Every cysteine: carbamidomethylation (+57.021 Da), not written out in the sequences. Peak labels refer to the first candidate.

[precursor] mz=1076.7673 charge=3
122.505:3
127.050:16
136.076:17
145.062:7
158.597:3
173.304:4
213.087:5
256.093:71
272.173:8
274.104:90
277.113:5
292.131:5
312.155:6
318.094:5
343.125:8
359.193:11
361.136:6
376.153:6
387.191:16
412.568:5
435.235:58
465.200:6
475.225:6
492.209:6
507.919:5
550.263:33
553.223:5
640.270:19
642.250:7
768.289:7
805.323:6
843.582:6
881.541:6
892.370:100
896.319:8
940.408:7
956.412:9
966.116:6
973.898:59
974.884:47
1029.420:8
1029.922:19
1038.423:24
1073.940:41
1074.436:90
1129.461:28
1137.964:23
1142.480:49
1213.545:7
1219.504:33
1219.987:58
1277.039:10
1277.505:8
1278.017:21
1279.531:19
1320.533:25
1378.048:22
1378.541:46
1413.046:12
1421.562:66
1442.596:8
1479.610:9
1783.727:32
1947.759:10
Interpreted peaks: 127.050 [b2-H2O]; 136.076 [imm Y]; 145.062 [b2]; 213.087 [PD internal]; 256.093 [b3-H2O]; 272.173 [y2]; 274.104 [b3]; 292.131 [YQ internal]; 318.094 [DSD internal]; 359.193 [a4]; 376.153 [YPD internal]; 387.191 [b4]; 435.235 [y3]; 492.209 [YQAE internal]; 550.263 [y4]; 640.270 [y10++]; 642.250 [PDEYH internal]; 892.370 [y14++]; 956.412 [y7]; 973.898 [y15++]; 1029.420 [y16-H2O++]; 1029.922 [y16-NH3++]; 1038.423 [y16++]; 1073.940 [y17++]; 1074.436 [y17++ isotope]; 1129.461 [y18-NH3++]; 1137.964 [y18++]; 1142.480 [y9]; 1219.504 [y19++]; 1279.531 [y10]; 1320.533 [y21++]; 1378.048 [y22++]; 1378.541 [y22++ isotope]; 1413.046 [y23-NH3++]; 1421.562 [y23++]; 1442.596 [y11]; 1783.727 [y14]
Suggested sequence: GSEISDSDYQAEYPDEYHGEYQDDYPR
Estimated confidence: 0.99
Theoretical neutral mass: 3227.2752 Da | Precursor error: +1.5 ppm | Backbone bonds with an ion: 18 of 26 | Protein match: Calponin-3 (CNN3, Q15417) | Taxon: Homo sapiens | Measured neutral mass: 3227.280 Da

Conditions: This sample is of Homo sapiens origin. Ions fragmented via HCD.